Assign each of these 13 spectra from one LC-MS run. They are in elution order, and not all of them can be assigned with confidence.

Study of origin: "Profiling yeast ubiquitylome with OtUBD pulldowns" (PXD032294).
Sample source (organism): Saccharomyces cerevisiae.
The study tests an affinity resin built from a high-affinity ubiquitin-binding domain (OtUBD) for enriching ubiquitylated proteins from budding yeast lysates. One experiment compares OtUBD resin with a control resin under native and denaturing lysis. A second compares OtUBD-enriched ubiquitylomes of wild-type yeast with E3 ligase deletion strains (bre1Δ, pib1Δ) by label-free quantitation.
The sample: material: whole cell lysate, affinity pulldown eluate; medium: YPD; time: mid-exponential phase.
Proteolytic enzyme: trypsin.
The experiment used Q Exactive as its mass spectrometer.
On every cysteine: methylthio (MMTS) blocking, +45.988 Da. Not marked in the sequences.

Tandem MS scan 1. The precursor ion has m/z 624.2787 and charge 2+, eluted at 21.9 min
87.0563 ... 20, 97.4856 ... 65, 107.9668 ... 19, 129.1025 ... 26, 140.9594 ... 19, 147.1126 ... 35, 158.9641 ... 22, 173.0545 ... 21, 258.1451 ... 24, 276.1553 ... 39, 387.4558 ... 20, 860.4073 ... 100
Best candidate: GDNTGDQNAVEK (0.90)
Peak assignments: 860.4073: y8; 276.1553: y2; 147.1126: y1; 129.1025: y1-H2O; 258.1451: y2-H2O; 173.0545: b2; 87.0563: imm N

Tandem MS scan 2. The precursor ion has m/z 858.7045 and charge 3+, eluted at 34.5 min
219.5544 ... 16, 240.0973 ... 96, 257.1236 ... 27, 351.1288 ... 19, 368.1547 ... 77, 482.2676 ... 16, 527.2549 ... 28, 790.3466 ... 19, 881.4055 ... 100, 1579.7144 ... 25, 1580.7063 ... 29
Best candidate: (-17.03)-QQQQQQDQPEQSEQPEQHQDK (0.90)
Peak assignments: 881.4055: y7; 240.0973: b2; 368.1547: b3; 527.2549: y4; 257.1236: internal QQ; 351.1288: b3-NH3; 790.3466: y13(2+)

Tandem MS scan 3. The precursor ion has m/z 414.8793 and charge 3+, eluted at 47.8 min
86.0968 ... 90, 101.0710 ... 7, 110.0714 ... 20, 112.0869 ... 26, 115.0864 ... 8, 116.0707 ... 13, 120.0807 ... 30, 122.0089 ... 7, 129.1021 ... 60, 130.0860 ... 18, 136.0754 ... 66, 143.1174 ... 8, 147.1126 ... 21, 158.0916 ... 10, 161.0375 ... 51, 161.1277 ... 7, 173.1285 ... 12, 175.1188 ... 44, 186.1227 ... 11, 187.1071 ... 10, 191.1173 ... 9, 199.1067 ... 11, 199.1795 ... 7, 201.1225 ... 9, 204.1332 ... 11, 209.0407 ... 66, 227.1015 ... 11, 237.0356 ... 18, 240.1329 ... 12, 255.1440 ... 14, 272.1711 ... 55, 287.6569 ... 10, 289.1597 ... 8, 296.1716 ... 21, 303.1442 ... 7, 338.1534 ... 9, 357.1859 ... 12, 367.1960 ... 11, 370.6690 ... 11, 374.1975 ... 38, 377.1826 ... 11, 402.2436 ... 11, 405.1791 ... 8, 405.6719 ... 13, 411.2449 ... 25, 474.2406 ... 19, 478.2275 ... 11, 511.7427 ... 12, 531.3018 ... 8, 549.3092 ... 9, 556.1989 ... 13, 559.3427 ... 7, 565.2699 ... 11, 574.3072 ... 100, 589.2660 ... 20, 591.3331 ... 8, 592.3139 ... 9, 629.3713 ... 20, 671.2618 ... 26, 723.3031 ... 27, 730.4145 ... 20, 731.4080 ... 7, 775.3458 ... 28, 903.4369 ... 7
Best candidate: LPEKWDGNQR (0.99)
Peak assignments: 86.0968: imm L/I; 175.1188: y1; 775.3458: y6; 112.0869: imm R-NH3; 589.2660: y5; 474.2406: y4; 377.1826: y9(3+); 565.2699: y9(2+); 158.0916: y1-NH3; 903.4369: y7; 101.0710: imm Q

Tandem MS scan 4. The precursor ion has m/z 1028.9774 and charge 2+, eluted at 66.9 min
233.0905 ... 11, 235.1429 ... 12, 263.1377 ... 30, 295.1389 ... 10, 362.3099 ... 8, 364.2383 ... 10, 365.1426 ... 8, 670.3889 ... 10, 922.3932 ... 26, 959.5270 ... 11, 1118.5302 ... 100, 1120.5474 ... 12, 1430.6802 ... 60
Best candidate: YVSYNPSQPVTENTSNEK (0.60)
Peak assignments: 1118.5302: y10; 1430.6802: y13; 263.1377: b2; 922.3932: y8; 235.1429: a2; 365.1426: internal SYN

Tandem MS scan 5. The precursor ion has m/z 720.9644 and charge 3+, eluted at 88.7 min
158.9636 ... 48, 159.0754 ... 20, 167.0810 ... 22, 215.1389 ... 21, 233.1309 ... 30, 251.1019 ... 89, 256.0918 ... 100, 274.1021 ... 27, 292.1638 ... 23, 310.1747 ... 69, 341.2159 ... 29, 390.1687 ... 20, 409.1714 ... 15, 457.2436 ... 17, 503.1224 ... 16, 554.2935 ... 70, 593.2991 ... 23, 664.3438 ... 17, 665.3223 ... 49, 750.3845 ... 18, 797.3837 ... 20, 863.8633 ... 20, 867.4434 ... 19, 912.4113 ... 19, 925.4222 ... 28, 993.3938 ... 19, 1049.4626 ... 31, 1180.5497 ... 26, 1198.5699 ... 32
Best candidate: GTDYNADDLM(+15.99)HDDQPFYK (0.90)
Peak assignments: 256.0918: b3-H2O; 554.2935: y4; 310.1747: y2; 665.3223: y5-NH3; 1049.4626: y8; 274.1021: b3; 292.1638: y2-H2O; 797.3837: y6; 159.0754: b2; 993.3938: y16-NH3(2+); 912.4113: y7; 457.2436: y3

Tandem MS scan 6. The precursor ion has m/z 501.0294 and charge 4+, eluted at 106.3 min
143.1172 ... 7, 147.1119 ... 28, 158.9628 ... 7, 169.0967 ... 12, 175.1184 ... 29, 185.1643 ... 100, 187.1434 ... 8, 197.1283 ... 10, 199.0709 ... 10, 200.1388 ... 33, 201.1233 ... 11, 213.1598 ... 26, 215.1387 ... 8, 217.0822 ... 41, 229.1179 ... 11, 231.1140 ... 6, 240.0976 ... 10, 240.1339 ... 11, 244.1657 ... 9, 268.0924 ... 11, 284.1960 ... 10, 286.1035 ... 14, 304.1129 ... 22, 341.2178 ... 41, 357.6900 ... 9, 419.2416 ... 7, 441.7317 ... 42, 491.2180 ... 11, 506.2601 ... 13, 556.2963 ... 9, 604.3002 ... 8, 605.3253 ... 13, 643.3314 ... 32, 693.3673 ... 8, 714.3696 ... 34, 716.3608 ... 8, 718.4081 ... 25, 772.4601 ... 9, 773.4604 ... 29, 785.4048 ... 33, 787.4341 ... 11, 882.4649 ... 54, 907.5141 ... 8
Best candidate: LVIGQHGLLSTPAASHIMR (0.90)
Peak assignments: 185.1643: a2; 882.4649: y8; 441.7317: y8(2+); 714.3696: y6; 785.4048: y7; 643.3314: y5; 175.1184: y1; 213.1598: b2; 169.0967: internal PA; 201.1233: internal LS; 240.1339: internal PAA; 284.1960: internal GLL; 357.6900: y6(2+); 556.2963: y4; 419.2416: y3

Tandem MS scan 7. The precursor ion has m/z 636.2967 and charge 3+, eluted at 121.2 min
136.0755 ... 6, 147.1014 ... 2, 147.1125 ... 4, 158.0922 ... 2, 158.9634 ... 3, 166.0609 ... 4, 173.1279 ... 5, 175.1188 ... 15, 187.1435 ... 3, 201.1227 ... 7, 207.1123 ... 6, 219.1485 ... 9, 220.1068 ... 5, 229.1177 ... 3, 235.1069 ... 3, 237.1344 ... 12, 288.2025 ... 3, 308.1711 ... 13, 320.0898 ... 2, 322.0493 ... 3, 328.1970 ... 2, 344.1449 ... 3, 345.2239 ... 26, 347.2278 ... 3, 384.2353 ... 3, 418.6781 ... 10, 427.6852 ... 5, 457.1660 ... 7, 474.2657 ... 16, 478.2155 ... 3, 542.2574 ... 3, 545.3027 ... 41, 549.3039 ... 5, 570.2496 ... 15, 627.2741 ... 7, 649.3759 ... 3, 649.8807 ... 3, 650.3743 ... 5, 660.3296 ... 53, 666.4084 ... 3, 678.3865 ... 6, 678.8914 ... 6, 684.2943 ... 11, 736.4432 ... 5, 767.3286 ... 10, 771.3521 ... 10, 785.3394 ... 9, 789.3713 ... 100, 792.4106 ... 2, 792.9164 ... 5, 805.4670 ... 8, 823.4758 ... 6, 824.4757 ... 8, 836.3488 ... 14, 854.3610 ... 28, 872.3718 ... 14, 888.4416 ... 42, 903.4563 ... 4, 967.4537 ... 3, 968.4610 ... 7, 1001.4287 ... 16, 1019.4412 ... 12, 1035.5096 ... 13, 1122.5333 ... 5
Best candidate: VHACIGGTSFVEDAEGLR (0.99)
Peak assignments: 789.3713: y7; 660.3296: y6; 888.4416: y8; 545.3027: y5; 854.3610: b9-H2O; 345.2239: y3; 1001.4287: b10-H2O; 474.2657: y4; 175.1188: y1; 570.2496: b5; 872.3718: b9; 1035.5096: y9; 308.1711: b3; 1019.4412: b10; 237.1344: b2; 684.2943: b7; 767.3286: b8-H2O; 785.3394: b8; 201.1227: internal VE-CO; 627.2741: b6; 457.1660: b4; 207.1123: internal SF-CO; 1122.5333: y10; 427.6852: b9-H2O(2+); 235.1069: internal SF; 229.1177: internal VE; 344.1449: internal VED; 288.2025: y2; 542.2574: a5; 158.0922: y1-NH3; 328.1970: y3-NH3

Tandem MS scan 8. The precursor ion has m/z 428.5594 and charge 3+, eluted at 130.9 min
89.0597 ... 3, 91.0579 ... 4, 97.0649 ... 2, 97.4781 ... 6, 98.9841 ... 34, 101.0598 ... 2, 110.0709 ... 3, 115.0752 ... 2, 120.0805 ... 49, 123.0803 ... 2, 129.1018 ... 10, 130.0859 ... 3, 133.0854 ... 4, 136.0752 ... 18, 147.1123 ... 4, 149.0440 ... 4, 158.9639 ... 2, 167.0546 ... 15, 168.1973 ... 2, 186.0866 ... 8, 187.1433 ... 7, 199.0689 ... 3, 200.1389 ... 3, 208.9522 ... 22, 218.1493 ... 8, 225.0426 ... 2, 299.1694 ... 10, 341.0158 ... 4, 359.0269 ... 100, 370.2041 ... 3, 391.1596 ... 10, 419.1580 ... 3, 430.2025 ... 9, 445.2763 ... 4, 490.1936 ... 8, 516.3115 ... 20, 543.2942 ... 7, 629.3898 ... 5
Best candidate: ESGYAFIANLAK (0.90)
Peak assignments: 120.0805: imm F; 516.3115: y5; 136.0752: imm Y; 129.1018: y1-H2O; 299.1694: internal IAN; 218.1493: y2; 490.1936: b5-H2O; 629.3898: y6; 147.1123: y1; 445.2763: y4; 370.2041: internal ANLA; 199.0689: b2-H2O; 200.1389: y2-H2O; 130.0859: y1-NH3; 419.1580: b4-H2O

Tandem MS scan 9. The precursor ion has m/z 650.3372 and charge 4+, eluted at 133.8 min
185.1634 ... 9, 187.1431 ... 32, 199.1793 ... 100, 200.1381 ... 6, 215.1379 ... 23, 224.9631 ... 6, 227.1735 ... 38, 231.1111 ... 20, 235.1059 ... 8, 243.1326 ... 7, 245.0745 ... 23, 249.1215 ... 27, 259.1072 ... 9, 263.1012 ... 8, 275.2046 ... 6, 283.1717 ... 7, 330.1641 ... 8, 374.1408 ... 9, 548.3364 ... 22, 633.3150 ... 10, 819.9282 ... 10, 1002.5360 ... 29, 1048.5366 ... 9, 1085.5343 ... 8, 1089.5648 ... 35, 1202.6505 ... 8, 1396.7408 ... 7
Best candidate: LLEFDENVELGHLSPDELSSVKK (0.90)
Peak assignments: 199.1793: a2; 227.1735: b2; 1089.5648: y10; 1002.5360: y9; 215.1379: internal LE-CO; 245.0745: internal DE; 548.3364: y5; 819.9282: y15(2+); 330.1641: internal ELS; 1202.6505: y11; 263.1012: internal FD; 235.1059: internal FD-CO; 243.1326: internal LE; 1396.7408: y13; 275.2046: y2

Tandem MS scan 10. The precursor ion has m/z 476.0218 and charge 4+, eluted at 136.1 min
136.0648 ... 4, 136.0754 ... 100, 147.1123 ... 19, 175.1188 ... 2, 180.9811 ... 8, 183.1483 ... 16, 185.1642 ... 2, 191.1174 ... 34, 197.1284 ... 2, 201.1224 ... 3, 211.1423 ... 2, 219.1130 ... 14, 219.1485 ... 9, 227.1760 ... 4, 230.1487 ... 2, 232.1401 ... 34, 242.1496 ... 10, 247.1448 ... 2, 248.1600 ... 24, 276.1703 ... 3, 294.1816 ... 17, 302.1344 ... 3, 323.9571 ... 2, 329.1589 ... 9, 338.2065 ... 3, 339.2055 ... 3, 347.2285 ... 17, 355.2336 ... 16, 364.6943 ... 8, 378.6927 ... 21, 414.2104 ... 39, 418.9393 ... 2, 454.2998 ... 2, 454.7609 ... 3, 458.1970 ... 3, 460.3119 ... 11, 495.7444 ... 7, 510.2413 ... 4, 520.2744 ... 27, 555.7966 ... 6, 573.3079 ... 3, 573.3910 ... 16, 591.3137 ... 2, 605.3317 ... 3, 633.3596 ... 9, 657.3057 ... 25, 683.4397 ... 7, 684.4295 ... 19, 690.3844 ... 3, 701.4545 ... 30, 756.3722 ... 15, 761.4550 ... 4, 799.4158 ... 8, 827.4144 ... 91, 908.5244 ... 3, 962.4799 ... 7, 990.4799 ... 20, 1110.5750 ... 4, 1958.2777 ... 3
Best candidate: RHSEFVAYPIQLLVTK (0.99)
Peak assignments: 136.0754: imm Y; 827.4144: b7; 414.2104: b7(2+); 701.4545: y6; 657.3057: b5; 248.1600: y2; 378.6927: b6(2+); 990.4799: b8; 147.1123: y1; 684.4295: y6-NH3; 347.2285: y3; 355.2336: internal IQL; 183.1483: internal PI-CO; 573.3910: y5; 756.3722: b6; 460.3119: y4; 242.1496: internal IQ; 329.1589: b5(2+); 219.1485: internal FV-CO; 799.4158: a7; 683.4397: y6-H2O; 495.7444: b8(2+); 962.4799: a8; 227.1760: internal LL; 510.2413: b4; 201.1224: internal VT; 211.1423: internal PI; 247.1448: internal FV; 230.1487: y2-H2O; 454.2998: internal QLLV

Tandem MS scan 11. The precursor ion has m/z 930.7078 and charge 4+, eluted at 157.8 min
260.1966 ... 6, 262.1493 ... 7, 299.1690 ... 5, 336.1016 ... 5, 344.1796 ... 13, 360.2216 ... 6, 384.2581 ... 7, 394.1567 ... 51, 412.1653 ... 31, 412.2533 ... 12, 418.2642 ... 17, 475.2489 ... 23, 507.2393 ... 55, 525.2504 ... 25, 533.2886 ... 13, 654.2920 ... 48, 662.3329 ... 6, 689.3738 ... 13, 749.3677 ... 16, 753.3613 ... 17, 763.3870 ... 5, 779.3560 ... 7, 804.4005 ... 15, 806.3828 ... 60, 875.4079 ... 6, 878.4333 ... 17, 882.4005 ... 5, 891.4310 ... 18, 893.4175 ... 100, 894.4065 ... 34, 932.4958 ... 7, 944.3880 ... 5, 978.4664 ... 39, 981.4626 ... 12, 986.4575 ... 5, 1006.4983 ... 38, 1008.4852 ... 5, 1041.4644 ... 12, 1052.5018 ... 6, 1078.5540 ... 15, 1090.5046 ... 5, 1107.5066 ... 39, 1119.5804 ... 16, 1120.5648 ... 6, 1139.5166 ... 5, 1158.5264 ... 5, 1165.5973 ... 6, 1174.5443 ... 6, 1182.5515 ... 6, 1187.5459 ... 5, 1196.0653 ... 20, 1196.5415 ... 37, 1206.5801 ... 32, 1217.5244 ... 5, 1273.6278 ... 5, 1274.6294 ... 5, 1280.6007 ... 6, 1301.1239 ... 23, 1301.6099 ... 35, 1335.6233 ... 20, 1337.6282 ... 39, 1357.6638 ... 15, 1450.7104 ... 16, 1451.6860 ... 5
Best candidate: SCVATLEGHM(+15.99)SNVSFAVFHPTLPIIISGSEDGTLK (0.90)
Peak assignments: 893.4175: y9; 806.3828: y8; 1006.4983: y10; 1301.1239: b24(2+); 1196.0653: b22(2+); 418.2642: y4; 1119.5804: y11; 749.3677: y7; 1357.6638: b25(2+); 344.1796: internal TLE; 533.2886: y5; 662.3329: y6; 260.1966: y2; 875.4079: y9-H2O; 336.1016: b3; 1187.5459: b22-NH3(2+); 1139.5166: b21(2+); 944.3880: b9

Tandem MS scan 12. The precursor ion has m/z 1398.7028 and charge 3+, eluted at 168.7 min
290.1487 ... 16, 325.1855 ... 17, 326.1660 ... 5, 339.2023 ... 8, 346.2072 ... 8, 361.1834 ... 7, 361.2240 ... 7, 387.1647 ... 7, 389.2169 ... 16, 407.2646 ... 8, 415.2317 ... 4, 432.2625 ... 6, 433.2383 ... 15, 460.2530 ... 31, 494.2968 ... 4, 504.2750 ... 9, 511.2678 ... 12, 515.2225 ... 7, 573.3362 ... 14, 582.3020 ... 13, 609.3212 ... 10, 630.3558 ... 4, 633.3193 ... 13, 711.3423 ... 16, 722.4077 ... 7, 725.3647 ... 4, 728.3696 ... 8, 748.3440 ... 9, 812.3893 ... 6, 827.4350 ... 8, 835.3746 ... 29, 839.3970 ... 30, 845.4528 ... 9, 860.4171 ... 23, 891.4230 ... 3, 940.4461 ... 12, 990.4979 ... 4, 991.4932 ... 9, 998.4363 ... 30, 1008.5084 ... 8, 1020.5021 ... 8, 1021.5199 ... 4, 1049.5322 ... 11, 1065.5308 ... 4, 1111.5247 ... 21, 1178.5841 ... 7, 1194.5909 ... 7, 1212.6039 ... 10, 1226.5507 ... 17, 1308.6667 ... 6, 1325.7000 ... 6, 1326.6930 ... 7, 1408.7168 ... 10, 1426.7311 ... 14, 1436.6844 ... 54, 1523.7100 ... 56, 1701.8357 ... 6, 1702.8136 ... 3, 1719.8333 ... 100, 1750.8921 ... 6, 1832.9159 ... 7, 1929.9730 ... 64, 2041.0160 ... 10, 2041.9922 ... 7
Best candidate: AAFVAIGNTYGFLTPNLWAEQPLPVSPLDIYSDEASAQK (0.99)
Peak assignments: 1719.8333: y16; 1929.9730: y18; 1523.7100: y14; 1436.6844: y13; 460.2530: b5; 998.4363: y9; 835.3746: y8; 860.4171: y16(2+); 1111.5247: y10; 325.1855: internal PNL; 1226.5507: y11; 711.3423: internal PNLWAE; 290.1487: b3; 389.2169: b4; 433.2383: y4; 1426.7311: b14; 573.3362: b6; 582.3020: internal PNLWA; 633.3193: y6; 2041.0160: y19-NH3; 609.3212: internal PVSPLD; 1408.7168: b14-H2O; 1212.6039: b12; 504.2750: y5; 748.3440: y7; 845.4528: b9; 346.2072: y3; 827.4350: b9-H2O; 407.2646: internal PLPV; 1008.5084: b10; 339.2023: internal QPL; 1832.9159: y17; 387.1647: internal WAE; 515.2225: internal WAEQ; 361.2240: a4; 1194.5909: b12-H2O; 1308.6667: b13-NH3; 1750.8921: b17; 1701.8357: y16-H2O; 415.2317: y4-H2O; 990.4979: b10-H2O; 494.2968: internal PLPVS; 630.3558: b7; 1065.5308: b11; 1702.8136: y16-NH3

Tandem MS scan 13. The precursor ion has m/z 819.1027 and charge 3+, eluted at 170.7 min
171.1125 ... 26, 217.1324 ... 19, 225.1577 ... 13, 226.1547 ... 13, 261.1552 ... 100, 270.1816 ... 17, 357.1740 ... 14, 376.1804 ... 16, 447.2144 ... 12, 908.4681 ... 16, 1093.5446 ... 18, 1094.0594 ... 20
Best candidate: IGVADAINELLEPIRQEFADNK (0.90)
Peak assignments: 261.1552: y2; 171.1125: b2; 1093.5446: y19(2+); 270.1816: b3; 908.4681: y15(2+); 376.1804: y3; 357.1740: internal INE; 447.2144: y4